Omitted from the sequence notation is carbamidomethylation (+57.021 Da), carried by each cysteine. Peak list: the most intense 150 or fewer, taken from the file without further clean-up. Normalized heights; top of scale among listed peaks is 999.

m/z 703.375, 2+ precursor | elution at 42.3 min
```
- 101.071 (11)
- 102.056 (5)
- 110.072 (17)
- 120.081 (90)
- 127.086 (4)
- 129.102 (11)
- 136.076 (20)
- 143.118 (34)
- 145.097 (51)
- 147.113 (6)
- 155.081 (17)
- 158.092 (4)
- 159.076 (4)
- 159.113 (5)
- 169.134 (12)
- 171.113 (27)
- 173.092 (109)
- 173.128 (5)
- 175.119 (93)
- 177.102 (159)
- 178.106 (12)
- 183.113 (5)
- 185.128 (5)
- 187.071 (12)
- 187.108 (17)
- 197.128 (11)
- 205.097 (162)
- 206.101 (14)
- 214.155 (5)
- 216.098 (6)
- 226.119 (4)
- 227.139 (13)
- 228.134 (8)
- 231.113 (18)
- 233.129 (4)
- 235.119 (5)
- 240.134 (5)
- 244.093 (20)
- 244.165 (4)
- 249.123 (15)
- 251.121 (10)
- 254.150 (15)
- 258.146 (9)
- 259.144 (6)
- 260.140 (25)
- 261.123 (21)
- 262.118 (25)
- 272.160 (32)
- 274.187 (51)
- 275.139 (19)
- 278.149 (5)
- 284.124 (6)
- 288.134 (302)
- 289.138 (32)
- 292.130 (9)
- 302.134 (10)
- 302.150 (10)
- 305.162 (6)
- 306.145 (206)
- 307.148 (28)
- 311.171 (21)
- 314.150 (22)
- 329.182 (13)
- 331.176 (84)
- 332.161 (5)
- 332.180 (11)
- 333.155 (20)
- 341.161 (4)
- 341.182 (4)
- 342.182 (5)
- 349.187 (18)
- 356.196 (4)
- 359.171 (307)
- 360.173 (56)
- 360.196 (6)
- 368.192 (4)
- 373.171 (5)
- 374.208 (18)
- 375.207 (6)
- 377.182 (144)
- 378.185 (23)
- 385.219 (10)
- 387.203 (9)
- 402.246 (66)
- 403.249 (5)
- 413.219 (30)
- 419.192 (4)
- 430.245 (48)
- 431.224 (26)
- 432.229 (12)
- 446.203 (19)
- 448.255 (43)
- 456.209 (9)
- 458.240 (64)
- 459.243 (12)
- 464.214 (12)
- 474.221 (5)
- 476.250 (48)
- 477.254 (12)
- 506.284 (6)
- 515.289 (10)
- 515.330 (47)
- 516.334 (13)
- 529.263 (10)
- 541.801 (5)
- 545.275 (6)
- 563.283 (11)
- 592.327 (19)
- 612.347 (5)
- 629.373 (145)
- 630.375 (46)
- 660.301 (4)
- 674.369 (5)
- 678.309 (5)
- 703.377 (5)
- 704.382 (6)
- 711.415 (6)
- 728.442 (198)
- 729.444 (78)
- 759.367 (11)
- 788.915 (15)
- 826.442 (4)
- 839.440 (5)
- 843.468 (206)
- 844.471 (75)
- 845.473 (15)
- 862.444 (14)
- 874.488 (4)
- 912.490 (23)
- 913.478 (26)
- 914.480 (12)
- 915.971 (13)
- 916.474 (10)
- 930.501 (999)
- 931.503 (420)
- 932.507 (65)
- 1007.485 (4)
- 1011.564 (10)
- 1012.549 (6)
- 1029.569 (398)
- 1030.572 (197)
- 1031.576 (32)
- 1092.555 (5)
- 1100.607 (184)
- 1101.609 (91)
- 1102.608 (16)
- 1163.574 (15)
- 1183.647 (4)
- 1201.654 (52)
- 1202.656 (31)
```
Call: GFTAVSDVNLQVR (confident, 99%)
Cleavages seen: 11 of 12; Source protein: ABC transporter ATP-binding protein (H16_A3662, Q0K5K2); Protein positions: 19-31; Species: Cupriavidus necator; Precursor neutral mass: 1404.735 Da; Residues the ladder does not order: G1-F2
Fragment annotation: 101.07 imm(Q), 120.08 imm(F), 143.12 int(AV-28), 145.10 int(TA-28), 155.08 int(TA-18), 158.09 y1-17, 159.11 int(VS-28), 171.11 int(AV), 173.09 int(TA), 175.12 y1, 177.10 a2, 178.11 a2 iso1, 187.11 int(VS), 205.10 b2, 206.10 b2 iso1, 228.13 int(NL), 231.11 int(FT-18), 240.13 int(AVS-18), 249.12 int(FT), 254.15 int(TAV-18), 258.15 int(AVS), 272.16 int(TAV), 274.19 y2, 278.15 a3, 284.12 int(VSD-18), 288.13 b3-18, 289.14 b3-18 iso1, 302.13 int(VSD), 306.15 b3, 307.15 b3 iso1, 349.19 a4, 356.20 int(NLQ), 359.17 b4-18, 360.17 b4-18 iso1, 373.17 int(AVSD), 377.18 b4, 378.19 b4 iso1, 385.22 y3-17, 402.25 y3, 403.25 y3 iso1, 448.26 a5, 458.24 b5-18, 459.24 b5-18 iso1, 476.25 b5, 477.25 b5 iso1, 506.28 y9-18^2, 515.29 y9^2, 515.33 y4, 516.33 y4 iso1, 541.80 y10-18^2, 545.28 b6-18, 563.28 b6, 592.33 y11-18^2, 612.35 y5-17, 629.37 y5, 630.38 y5 iso1, 660.30 b7-18, 678.31 b7, 703.38 precursor^2, 711.42 y6-17, 728.44 y6, 729.44 y6 iso1, 759.37 b8-18, 826.44 y7-17, 843.47 y7, 844.47 y7 iso1, 845.47 y7 iso2, 912.49 y8-18, 913.48 y8-17, 914.48 y8-17 iso1, 930.50 y8, 931.50 y8 iso1, 932.51 y8 iso2, 1011.56 y9-18, 1012.55 y9-17, 1029.57 y9, 1030.57 y9 iso1, 1031.58 y9 iso2, 1100.61 y10, 1101.61 y10 iso1, 1102.61 y10 iso2, 1183.65 y11-18, 1201.65 y11, 1202.66 y11 iso1

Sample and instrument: Taxonomy: Cupriavidus necator H16. The sample: strain: H16 (DSM 428); genome: GCA_000009285.2; material: whole cells; setting: chemostat steady state; medium: minimal medium, ammonium limitation (fructose carbon source); dilution rate: 0.20 per hour. Digestion was done with trypsin. Fragmentation was carried out by HCD, with Q Exactive HF as the instrument.